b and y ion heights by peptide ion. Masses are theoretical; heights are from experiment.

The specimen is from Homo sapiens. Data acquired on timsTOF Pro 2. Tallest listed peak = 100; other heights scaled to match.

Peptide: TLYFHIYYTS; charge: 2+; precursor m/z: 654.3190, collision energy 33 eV
(370.161,98%) [y3] (662.330,89%) [b5] (775.414,83%) [b6]
(930.436,28%) [y7] (938.477,29%) [b7] (1093.499,89%) [y8]
(1101.540,71%) [b8] (1202.588,100%) [b9]

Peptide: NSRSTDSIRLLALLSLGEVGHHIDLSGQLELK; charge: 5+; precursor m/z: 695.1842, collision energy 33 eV
(223.111,55%) [b4^2] (260.197,64%) [y2] (331.149,96%) [b6^2]
(344.205,29%) [y6^2] (389.239,49%) [y3] (444.263,38%) [y8^2]
(558.319,48%) [y10^2] (565.799,41%) [b10^2] (622.341,87%) [b11^2]
(626.848,46%) [y11^2] (657.860,70%) [b12^2] (661.290,40%) [b6]
(687.404,25%) [y6] (695.378,47%) [y12^2] (714.402,61%) [b13^2]
(723.889,68%) [y13^2] (770.944,43%) [b14^2] (773.423,56%) [y14^2]
(774.436,34%) [y7] (814.460,100%) [b15^2] (837.944,33%) [y15^2]
(866.455,58%) [y16^2] (871.002,56%) [b16^2] (887.520,42%) [y8]
(899.513,62%) [b17^2] (922.997,70%) [y17^2] (964.034,60%) [b18^2]
(966.513,86%) [y18^2] (1002.547,21%) [y9] (1013.568,61%) [b19^2]
(1017.507,49%) [b9] (1023.055,63%) [y19^2] (1079.597,28%) [y20^2]
(1252.690,33%) [y11] (1362.792,5%) [y25^2]

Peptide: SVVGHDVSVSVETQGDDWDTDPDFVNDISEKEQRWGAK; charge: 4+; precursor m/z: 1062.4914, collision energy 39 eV
(598.301,79%) [b12^2] (666.357,73%) [y11^2] (694.352,100%) [b7]
(741.365,34%) [b15^2] (798.879,45%) [b16^2] (856.392,95%) [b17^2]
(903.960,69%) [y15^2] (949.432,59%) [b18^2] (961.474,48%) [y16^2]
(967.484,24%) [b10] (1010.000,50%) [y17^2] (1057.469,56%) [b20^2]
(1066.553,17%) [b11] (1114.983,21%) [b21^2] (1118.037,98%) [y19^2]
(1175.551,44%) [y20^2] (1268.591,40%) [y21^2] (1326.104,64%) [y22^2]
(1383.618,62%) [y23^2]

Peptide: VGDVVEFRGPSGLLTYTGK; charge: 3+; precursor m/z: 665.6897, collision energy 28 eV
(272.124,33%) [b3] (305.182,46%) [y3] (371.193,54%) [b4]
(468.245,31%) [y4] (470.261,59%) [b5] (547.298,65%) [y11^2]
(569.293,48%) [y5] (572.293,58%) [b11^2] (599.304,22%) [b6]
(625.349,67%) [y12^2] (657.346,72%) [b13^2] (682.377,25%) [y6]
(698.883,51%) [y13^2] (763.404,100%) [y14^2] (764.412,20%) [b15^2]
(795.461,23%) [y7] (812.938,82%) [y15^2] (852.483,48%) [y8]
(862.473,30%) [y16^2] (896.467,76%) [b17^2] (919.986,70%) [y17^2]
(948.497,64%) [y18^2] (959.495,40%) [b9] (1200.601,17%) [b12]

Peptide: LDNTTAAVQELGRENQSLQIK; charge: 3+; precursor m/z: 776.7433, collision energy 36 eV
(229.118,48%) [b2] (260.197,36%) [y2] (343.161,37%) [b3]
(444.209,89%) [b4] (586.823,43%) [y10^2] (588.372,52%) [y5]
(643.365,6%) [y11^2] (687.331,51%) [b7] (707.886,27%) [y12^2]
(716.430,28%) [y6] (771.915,51%) [y13^2] (786.399,32%) [b8]
(821.450,33%) [y14^2] (856.968,43%) [y15^2] (892.487,100%) [y16^2]
(943.010,57%) [y17^2] (993.534,54%) [y18^2] (1050.556,89%) [y19^2]
(1108.069,24%) [y20^2] (1156.584,22%) [b11] (1285.722,14%) [y11]

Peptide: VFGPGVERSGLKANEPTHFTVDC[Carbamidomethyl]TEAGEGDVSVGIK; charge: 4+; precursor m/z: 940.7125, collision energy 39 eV
(516.272,99%) [y11^2] (557.308,46%) [b6] (580.793,100%) [y12^2]
(602.387,40%) [y6] (717.414,29%) [y7] (774.436,52%) [y8]
(903.478,39%) [y9] (942.438,84%) [y18^2] (960.500,44%) [y10]
(1031.537,48%) [y11] (1160.579,54%) [y12] (1170.093,42%) [b22^2]
(1365.153,61%) [b25^2]

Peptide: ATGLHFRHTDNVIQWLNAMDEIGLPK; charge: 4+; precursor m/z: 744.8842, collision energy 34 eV
(244.166,46%) [y2] (357.250,18%) [y3] (414.271,24%) [y4]
(451.736,12%) [y8^2] (480.257,12%) [b5] (487.255,29%) [y9^2]
(527.355,20%) [y5] (544.276,33%) [y10^2] (568.783,30%) [b10^2]
(625.805,23%) [b11^2] (656.398,33%) [y6] (675.339,82%) [b12^2]
(731.881,28%) [b13^2] (771.425,80%) [y7] (783.426,7%) [b7]
(795.910,100%) [b14^2] (888.950,34%) [b15^2] (902.465,23%) [y8]
(920.485,18%) [b8] (945.492,29%) [b16^2] (973.502,33%) [y9]
(1002.514,24%) [b17^2] (1038.032,11%) [b18^2] (1087.545,66%) [y10]
(1161.066,13%) [b20^2] (1200.629,9%) [y11] (1225.587,32%) [b21^2]
(1250.603,13%) [b11] (1386.709,13%) [y12] (1514.767,17%) [y13]
(1590.814,16%) [b14]